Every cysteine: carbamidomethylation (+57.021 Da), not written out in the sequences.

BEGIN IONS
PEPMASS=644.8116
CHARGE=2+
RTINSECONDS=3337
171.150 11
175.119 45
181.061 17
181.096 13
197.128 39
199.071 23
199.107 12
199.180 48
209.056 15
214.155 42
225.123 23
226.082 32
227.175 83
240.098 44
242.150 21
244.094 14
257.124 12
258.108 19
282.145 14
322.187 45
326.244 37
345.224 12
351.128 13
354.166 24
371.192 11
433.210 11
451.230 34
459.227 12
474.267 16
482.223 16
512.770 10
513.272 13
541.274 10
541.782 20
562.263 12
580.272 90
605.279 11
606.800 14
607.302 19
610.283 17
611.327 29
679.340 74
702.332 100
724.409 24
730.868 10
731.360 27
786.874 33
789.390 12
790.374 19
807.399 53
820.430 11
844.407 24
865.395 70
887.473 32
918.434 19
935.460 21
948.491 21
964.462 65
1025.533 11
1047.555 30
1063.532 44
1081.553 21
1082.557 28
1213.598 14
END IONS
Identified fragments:
| m/z | ion |
|---|---|
| 175.119 | y1 +R |
| 322.187 | y2 +F |
| 451.230 | y3 +E |
| 580.272 | y4 +E |
| 679.340 | y5 +V |
| 807.399 | y6 +Q |
| 935.460 | y7 +Q |
| 225.123 | b2 +(-17.03)-QL |
| 354.166 | b3 +E |
| 482.223 | b4 +Q |
| 610.283 | b5 +Q |
| 562.263 | y4-H2O |
| 789.390 | y6-H2O |
| 790.374 | y6-NH3 |
| 918.434 | y7-NH3 |
| 459.227 | y7-H2O++ |
| 197.128 | a2 |
| 371.192 | internal LEQ |
Call: (-17.03)-QLEQQVEEFR - confident, 99%
Formula: C56H85N15O20 | Bonds covered: 8 of 9 | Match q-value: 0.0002 | Protein's organism: Mus musculus

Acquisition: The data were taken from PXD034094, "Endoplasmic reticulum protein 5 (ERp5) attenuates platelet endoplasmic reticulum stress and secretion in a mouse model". Sample: Mus musculus. Sample details: genotype: wild type; material: platelet releasate; treatment: thrombin 0.5 U/ml; time: 5 min; sex: male. Protein cleavage by trypsin. Recorded with HCD fragmentation (instrument: Q Exactive HF).